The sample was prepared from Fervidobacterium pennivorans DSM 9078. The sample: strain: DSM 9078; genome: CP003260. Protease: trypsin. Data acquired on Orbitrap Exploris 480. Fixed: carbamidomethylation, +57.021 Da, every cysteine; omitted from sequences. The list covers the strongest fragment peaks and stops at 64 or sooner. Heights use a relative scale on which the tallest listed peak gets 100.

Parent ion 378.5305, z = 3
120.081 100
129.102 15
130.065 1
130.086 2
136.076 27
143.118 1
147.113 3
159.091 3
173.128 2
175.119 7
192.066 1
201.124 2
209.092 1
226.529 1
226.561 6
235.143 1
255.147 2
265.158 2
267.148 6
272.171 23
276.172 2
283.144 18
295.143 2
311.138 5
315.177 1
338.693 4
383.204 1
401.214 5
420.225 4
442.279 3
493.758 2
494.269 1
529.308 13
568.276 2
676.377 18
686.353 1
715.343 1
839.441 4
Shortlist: {"FFYFKEPR": 0.99}
Modified residues: none; Monoisotopic mass: 1132.5706 Da; Mass error: -0.8 ppm; Backbone bonds with an ion: 7 of 7; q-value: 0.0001; Species: Fervidobacterium pennivorans; Precursor neutral mass: 1132.570 Da
Assigned peaks:
120.081  imm F
136.076  imm Y
175.119  y1
255.147  y2-NH3
265.158  y4²⁺
267.148  a2
272.171  y2
276.172  int FK
283.144  int FY-CO
295.143  b2
311.138  int FY
338.693  y5²⁺
383.204  y3-H2O
401.214  y3
420.225  y6²⁺
493.758  y7²⁺
529.308  y4
568.276  int YFKE
676.377  y5
839.441  y6